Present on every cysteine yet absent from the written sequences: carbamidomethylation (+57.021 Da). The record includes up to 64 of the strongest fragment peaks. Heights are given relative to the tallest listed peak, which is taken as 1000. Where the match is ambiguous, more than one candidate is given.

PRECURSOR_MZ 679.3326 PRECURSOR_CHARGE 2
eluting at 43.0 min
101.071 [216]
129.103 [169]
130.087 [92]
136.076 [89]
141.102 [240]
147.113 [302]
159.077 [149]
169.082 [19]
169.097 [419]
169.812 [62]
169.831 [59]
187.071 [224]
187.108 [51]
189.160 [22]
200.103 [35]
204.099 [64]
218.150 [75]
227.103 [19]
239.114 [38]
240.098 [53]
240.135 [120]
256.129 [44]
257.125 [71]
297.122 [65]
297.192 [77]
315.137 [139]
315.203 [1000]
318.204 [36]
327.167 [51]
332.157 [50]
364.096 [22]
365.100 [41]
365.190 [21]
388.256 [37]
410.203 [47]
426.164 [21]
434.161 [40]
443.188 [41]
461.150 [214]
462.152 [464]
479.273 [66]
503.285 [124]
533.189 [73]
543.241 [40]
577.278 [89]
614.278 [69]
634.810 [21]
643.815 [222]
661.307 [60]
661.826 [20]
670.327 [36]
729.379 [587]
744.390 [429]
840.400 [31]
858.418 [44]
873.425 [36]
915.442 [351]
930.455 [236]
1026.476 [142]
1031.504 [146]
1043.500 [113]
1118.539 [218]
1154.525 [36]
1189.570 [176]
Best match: APASTGEPSGDQLK [very strong, 99%]
Elemental formula: C56H92N16O23 | Theoretical neutral mass: 1356.6521 Da | Mass error: -1.1 ppm | Cleavages seen: 10 of 13 | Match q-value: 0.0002 | Protein's organism: Gallus gallus | Residues the ladder does not order: P8-G10, Q12-L13
Ion assignments:
101.071,immonium Q
129.103,y(1)-18
130.087,y(1)-17
141.102,a(2)
147.113,y(1)
169.097,b(2)
240.135,b(3)
256.129,int PAS
327.167,b(4)
388.256,y(3)
410.203,b(5)-18
503.285,y(4)
543.241,int PASTGE
614.278,b(7)
634.810,y(13)-18(2+)
643.815,y(13)(2+)
670.327,parent-18(2+)
744.390,y(7)
873.425,y(8)
930.455,y(9)
1031.504,y(10)
1118.539,y(11)
1189.570,y(12)

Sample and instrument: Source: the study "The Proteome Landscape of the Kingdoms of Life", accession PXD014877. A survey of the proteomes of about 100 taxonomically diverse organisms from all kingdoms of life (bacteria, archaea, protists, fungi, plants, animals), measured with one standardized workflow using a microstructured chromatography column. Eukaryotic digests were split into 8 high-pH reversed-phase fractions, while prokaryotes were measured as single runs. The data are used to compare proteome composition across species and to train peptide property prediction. Sample details: organism: Gallus gallus; fraction: high-pH fraction 7. Digest: trypsin. Recorded with HCD fragmentation (instrument: Q Exactive).